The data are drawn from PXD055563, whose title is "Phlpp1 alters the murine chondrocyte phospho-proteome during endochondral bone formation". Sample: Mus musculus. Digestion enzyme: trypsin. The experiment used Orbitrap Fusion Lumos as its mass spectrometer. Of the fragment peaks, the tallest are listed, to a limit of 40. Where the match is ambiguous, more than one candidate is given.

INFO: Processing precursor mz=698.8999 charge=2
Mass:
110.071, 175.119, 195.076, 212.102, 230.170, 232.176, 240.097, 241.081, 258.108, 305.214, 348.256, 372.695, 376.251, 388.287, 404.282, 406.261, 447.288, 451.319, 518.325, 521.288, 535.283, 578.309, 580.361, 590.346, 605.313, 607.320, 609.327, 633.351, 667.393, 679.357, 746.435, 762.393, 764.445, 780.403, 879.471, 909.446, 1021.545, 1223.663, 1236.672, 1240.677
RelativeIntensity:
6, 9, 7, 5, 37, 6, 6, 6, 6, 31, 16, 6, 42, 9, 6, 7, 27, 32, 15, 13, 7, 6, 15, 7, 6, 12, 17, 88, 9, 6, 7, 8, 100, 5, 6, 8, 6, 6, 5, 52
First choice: [+304.2071]-AAADPSEK[+304.2071]
Estimated probability: 0.99
Elemental formula: C48[13C]14H103N11[15N]4O20; Monoisotopic mass: 1395.7855 Da; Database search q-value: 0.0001; Stretches of unproven order: none
Fragment assignments: 258.11 is int AAD | 305.21 is tag ion | 348.26 is a1 | 376.25 is b1 | 447.29 is b2 | 451.32 is y1 | 518.33 is b3 | 580.36 is y2 | 633.35 is b4 | 667.39 is y3 | 746.44 is y4-H2O | 764.45 is y4 | 879.47 is y5 | 1021.55 is y7